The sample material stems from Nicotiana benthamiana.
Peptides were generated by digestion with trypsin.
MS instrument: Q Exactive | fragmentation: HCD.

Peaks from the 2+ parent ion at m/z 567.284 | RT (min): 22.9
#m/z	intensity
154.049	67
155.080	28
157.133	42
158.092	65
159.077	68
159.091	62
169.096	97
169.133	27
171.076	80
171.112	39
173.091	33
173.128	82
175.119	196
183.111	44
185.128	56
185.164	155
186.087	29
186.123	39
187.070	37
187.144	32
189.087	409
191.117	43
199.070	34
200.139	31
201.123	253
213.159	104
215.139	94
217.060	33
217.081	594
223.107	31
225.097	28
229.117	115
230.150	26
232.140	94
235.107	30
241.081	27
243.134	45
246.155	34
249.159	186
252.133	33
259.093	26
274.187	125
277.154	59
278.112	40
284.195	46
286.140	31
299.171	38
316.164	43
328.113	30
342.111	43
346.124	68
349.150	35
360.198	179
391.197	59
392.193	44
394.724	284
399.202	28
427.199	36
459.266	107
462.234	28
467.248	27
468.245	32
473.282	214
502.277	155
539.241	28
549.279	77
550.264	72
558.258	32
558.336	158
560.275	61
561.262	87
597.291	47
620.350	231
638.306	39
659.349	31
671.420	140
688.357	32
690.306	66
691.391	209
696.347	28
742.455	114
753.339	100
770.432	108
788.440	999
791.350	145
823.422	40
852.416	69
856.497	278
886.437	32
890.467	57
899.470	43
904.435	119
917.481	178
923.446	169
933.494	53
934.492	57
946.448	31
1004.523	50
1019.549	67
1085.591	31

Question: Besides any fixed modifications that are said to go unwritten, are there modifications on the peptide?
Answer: None to report.

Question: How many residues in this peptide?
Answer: Residues: 10.

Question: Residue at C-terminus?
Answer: Arginine (R)

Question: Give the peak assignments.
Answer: 158.09 (y1-NH3); 169.10 (int(PA)); 175.12 (y1); 186.09 (int(QG)); 189.09 (a2); 199.07 (b2-H2O); 217.08 (b2); 232.14 (y2); 241.08 (int(EE-H2O)); 259.09 (int(EE)); 299.17 (int(LQG)); 316.16 (int(PAF)); 328.11 (b3-H2O); 346.12 (b3); 360.20 (y3); 394.72 (y7^2+); 473.28 (y4); 620.35 (y5); 691.39 (y6); 788.44 (y7); 899.47 (y8-H2O); 917.48 (y8)

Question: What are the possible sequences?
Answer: SEEPAFLQGR - 99%

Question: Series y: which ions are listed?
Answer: y1, y2, y3, y4, y5, y6, y7 and y8.

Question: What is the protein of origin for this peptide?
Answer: phenylalanine--tRNA ligase (LOC104230973, A0A1U7X5N2, Nicotiana sylvestris), residues 541 to 550; number of other genes with the same peptide: 3.